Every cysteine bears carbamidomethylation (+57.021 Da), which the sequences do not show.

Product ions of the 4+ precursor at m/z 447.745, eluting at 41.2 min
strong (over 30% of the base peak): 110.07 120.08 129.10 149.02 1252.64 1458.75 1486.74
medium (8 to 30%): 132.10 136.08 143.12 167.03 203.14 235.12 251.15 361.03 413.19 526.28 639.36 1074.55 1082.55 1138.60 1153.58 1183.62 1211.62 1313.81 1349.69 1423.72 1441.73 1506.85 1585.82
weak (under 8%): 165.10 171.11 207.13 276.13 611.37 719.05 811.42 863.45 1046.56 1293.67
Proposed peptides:
1. FQHLLGKQADNPHVAL (high)
Mods: none | Formula: C81H126N24O22 | Monoisotopic mass: 1786.9479 Da | Bonds covered: 10 of 15 | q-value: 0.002 | Protein: Hypoxia up-regulated protein 1 (Hyou1, Q9JKR6) | Residues: 100-115 | Protein's organism: Mus musculus | Order not fixed by the main ion series: F1-Q2, G6-D10
Peak annotations: 110.07 [imm. H], 120.08 [imm. F], 132.10 [y1], 203.14 [y2], 276.13 [b2], 413.19 [b3], 526.28 [b4], 611.37 [a5], 639.36 [b5], 1138.60 [b10], 1252.64 [b11], 1349.69 [b12], 1458.75 [a13], 1486.74 [b13], 1585.82 [b14]

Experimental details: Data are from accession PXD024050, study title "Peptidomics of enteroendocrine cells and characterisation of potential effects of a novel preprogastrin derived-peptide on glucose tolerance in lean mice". The sample analysed here came from Mus musculus. Digestion enzyme: none used. Instrument | Q Exactive.